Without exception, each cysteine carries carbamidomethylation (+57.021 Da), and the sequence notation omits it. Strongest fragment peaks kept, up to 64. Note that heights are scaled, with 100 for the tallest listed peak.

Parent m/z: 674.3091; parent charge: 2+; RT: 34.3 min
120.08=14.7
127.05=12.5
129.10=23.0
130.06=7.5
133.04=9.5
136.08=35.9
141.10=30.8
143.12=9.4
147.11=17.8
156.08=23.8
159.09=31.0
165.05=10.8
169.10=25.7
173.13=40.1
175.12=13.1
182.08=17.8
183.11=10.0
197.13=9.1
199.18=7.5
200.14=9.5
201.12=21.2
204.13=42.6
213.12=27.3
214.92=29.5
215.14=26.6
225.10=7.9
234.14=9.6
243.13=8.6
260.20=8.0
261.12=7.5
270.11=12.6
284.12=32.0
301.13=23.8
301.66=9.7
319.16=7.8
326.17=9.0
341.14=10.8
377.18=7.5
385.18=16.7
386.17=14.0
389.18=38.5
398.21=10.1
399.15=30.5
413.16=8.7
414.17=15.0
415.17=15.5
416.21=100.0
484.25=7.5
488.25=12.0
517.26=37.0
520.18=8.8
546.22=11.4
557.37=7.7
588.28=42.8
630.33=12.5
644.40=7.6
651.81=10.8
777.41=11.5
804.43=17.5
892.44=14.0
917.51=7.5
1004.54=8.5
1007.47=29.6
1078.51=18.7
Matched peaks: 147.11 y1 | 204.13 y2 | 319.16 y3 | 416.21 y4 | 517.26 y5 | 777.41 y7 | 892.44 y8 | 1007.47 y9 | 1078.51 y10 | 588.28 y11 2+ | 270.11 b3 | 341.14 b4 | 129.10 y1-H2O | 284.12 DPA internal | 399.15 DPAD internal | 546.22 PADDF internal | 120.08 imm F
Best hit: GDPADDFLTPDGK [0.99]
Molecular formula: C58H86N14O23; Monoisotopic mass: 1346.5990 Da; Precursor mass error: +3.4 ppm; Bond coverage: 10 of 12; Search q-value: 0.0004; Termini: one end was not made by the enzyme; Residues whose order the peaks leave open: G1-D2, F7-L8

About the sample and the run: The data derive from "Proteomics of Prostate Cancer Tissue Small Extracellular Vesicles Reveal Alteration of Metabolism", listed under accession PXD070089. The sample was prepared from Mus musculus. Digest: trypsin. How were the spectra acquired? On Q Exactive HF, using HCD.